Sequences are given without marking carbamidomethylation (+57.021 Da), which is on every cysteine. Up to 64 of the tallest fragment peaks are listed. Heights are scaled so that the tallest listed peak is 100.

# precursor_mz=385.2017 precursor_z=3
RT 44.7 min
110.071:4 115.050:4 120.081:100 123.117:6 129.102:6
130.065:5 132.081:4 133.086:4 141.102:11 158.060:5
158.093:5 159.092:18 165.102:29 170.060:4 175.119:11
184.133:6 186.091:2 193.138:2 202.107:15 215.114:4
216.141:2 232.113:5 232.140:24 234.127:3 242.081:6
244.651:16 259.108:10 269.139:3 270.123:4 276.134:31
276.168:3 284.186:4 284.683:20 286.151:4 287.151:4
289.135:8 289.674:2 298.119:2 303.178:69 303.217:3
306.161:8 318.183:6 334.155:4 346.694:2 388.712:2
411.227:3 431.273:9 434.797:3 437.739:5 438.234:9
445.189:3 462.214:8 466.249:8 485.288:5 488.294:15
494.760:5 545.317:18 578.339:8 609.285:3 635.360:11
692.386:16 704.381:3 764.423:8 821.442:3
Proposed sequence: FQWFK[GG]AGR, probability 0.99
Calculated mass: 1152.5829 Da
Precursor error: +0.4 ppm
Share of listed intensity explained: 53%
Backbone bonds with an ion: 6 of 7
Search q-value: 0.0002
Source protein: Titin (Ttn, A2ASS6)
Position in protein: 4375-4382
Organism: Mus musculus
Measured neutral mass: 1152.583 Da
Residues whose order the peaks leave open: F1-Q2
Labelled peaks: {"Imm-F": 120.081, "y1-NH3": 158.093, "Imm-W": 159.092, "y1": 175.119, "y2-NH3": 215.114, "y2": 232.140, "b2-NH3": 259.108, "b2": 276.134, "y3-NH3": 286.151, "y3": 303.178, "internal WF-CO": 306.161, "internal WF": 334.155, "y5(2+)": 346.694, "b3-NH3": 445.189, "b3": 462.214, "y4": 545.317, "b4": 609.285, "y5": 692.386}

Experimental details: The sample is from Mus musculus. Experimental condition: material: tibialis anterior muscle (pooled); extract: diGly (K-ε-GG) ubiquitin remnant peptide enrichment. Enzyme: trypsin. Tandem mass spectra were obtained on Orbitrap Fusion Lumos by means of HCD fragmentation.